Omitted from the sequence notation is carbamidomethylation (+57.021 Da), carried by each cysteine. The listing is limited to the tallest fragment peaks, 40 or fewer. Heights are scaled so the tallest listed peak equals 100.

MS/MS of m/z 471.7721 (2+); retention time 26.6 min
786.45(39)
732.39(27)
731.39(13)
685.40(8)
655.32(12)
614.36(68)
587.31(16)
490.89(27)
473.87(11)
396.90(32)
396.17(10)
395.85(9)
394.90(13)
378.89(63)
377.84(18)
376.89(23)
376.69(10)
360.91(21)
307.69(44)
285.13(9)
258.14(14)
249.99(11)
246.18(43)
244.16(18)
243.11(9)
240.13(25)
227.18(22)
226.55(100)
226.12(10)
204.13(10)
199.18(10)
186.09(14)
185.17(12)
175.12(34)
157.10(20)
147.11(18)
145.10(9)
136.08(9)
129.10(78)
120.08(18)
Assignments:
  175.12 y1+
  614.36 y5+
  307.69 y5++
  685.40 y6+
  786.45 y7+
  157.10 b2+
  258.14 b3+
  240.13 b3-H2O+
  129.10 a2+
Likeliest peptide: GVTAPQLTR
Probability: 98%
Lower-ranked matches: none
Theoretical neutral mass: 941.5294 Da
Mass error: +0.2 ppm
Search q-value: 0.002
Source protein: Coatomer subunit gamma (FOMPIDRAFT_1115899, S8EGN7)
Location: 314-322

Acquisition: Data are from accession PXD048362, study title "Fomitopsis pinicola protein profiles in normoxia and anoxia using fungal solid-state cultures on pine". The biological material was derived from Fomitopsis pinicola. Enzyme used for proteolysis: trypsin. Note that the instrument was Orbitrap Exploris 480.